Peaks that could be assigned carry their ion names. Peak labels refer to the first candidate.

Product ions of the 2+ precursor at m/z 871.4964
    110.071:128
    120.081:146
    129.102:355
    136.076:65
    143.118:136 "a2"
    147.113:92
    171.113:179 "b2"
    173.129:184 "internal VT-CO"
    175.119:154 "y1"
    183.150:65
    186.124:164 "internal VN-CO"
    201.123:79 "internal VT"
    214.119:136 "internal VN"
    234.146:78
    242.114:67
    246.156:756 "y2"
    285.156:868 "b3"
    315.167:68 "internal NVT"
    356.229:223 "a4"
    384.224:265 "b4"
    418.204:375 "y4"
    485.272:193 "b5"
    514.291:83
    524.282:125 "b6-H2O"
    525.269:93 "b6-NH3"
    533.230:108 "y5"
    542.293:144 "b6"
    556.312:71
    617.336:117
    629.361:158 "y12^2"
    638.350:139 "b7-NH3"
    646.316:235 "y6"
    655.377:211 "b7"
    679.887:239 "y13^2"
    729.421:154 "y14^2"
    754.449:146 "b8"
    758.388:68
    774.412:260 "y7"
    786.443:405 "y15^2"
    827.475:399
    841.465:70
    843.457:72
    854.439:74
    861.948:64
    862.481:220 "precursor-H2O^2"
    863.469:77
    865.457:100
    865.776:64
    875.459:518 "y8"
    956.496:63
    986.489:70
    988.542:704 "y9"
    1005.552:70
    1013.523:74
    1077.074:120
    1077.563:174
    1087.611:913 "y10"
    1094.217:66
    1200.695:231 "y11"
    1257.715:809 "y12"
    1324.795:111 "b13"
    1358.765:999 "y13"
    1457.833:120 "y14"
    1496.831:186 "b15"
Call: AVNVTGIVLTKLDGDAR
Match confidence: confident, 99%
Not ruled out: none in contention
Formula: C75H132N22O25 | Monoisotopic mass: 1740.9734 Da | Precursor mass error: +2.8 ppm | Intensity explained: 79% | Backbone bonds with an ion: 14 of 16 | Species: Akkermansia muciniphila | Precursor neutral mass: 1740.978 Da | Order not fixed by the main ion series: A1-V2, G14-D15

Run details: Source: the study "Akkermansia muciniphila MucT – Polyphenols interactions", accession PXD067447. The sample material stems from Akkermansia muciniphila ATCC BAA-835. Sample conditions: strain: MucT (ATCC BAA-835); material: cells; medium: basal medium; treatment: vehicle control; time: 21 h. Digest: trypsin. Mass spectrometer Orbitrap Exploris 480, fragmentation HCD.